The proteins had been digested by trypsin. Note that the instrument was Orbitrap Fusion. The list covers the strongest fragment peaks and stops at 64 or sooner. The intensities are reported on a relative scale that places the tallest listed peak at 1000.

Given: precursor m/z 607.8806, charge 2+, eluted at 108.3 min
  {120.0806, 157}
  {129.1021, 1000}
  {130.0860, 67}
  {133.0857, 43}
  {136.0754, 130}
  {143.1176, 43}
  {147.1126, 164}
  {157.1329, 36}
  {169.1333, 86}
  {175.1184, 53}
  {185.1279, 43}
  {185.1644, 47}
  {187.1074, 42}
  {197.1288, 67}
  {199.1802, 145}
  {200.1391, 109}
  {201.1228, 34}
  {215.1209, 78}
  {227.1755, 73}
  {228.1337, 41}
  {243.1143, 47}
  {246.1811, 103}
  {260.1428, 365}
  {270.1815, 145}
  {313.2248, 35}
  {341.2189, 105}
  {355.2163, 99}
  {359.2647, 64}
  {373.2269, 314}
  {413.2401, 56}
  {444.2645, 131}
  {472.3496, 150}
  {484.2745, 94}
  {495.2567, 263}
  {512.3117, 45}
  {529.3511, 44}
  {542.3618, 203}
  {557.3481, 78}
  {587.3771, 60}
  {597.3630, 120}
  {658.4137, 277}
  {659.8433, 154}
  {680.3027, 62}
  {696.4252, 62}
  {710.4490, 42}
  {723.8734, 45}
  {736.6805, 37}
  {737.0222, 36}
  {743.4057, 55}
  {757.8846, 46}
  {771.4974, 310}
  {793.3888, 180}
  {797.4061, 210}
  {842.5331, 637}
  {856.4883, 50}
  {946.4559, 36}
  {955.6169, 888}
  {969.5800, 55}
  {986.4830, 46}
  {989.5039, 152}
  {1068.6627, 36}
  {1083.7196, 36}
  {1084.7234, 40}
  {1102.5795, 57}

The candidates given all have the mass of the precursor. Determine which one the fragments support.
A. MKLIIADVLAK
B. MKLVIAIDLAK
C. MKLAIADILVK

Selected: C, MKLAIADILVK. b and y ions matched in the spectrum: 8 for A, 8 for B and 18 for C.

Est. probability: 99%
Explained peaks: 129.1021: y1-H2O, 130.0860: y1-NH3, 147.1126: y1, 157.1329: int(LA-CO), 185.1279: int(LA), 199.1802: int(IL-CO), 227.1755: int(IL), 243.1143: b2-NH3, 246.1811: y2, 260.1428: b2, 313.2248: int(KLA), 355.2163: b3-H2O, 359.2647: y3, 373.2269: b3, 413.2401: int(IADI), 444.2645: b4, 472.3496: y4, 529.3511: a5, 542.3618: y10 2+, 557.3481: b5, 587.3771: y5, 658.4137: y6, 743.4057: b7, 771.4974: y7, 842.5331: y8, 856.4883: b8, 955.6169: y9, 969.5800: b9, 1083.7196: y10, 1084.7234: y10 M+1